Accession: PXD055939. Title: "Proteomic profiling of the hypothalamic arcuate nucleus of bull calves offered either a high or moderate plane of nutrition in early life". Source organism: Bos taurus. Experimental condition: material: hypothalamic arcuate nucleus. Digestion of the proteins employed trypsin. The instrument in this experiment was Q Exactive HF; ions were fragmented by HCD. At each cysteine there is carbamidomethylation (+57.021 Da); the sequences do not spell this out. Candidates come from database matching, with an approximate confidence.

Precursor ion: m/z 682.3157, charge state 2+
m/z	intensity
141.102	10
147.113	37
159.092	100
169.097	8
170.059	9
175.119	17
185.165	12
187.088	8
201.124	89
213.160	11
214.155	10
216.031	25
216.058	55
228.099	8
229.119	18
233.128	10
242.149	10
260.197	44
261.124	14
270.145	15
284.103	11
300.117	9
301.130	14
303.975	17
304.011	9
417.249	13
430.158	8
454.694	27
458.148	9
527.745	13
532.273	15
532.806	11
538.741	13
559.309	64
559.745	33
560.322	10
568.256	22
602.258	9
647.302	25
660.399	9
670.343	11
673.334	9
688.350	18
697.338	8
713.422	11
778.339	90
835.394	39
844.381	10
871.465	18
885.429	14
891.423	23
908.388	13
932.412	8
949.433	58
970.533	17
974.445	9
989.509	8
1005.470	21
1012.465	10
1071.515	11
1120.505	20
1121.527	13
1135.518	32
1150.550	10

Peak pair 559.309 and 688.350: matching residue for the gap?
The gap is 129.041, which matches glutamate (E), residue mass 129.043.

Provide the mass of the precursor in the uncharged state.
1362.617 Da, i.e. (m/z − 1.00728) × 2.

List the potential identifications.
DIWNM(ox)EPSDIK
Estimated confidence: 99%

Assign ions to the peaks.
mz,ion
147.113,y1
159.092,imm W
201.124,a2
229.119,b2
260.197,y2
300.117,int(PSD)
301.130,int(WN)
559.309,y5
559.745,y9-NH3(2+)
568.256,y9(2+)
670.343,y6-H2O
688.350,y6
835.394,y7
885.429,y8-CH4SO
932.412,y8-NH3
949.433,y8
1071.515,y9-CH4SO
1135.518,y9
Looks chimeric with: GSTDNLMDDIER, charge 2, m/z 683.30; its peaks: y1 175.119, y3 417.249, y4 532.273, y5 647.302, y6 778.339, y7 891.423, y8 1005.470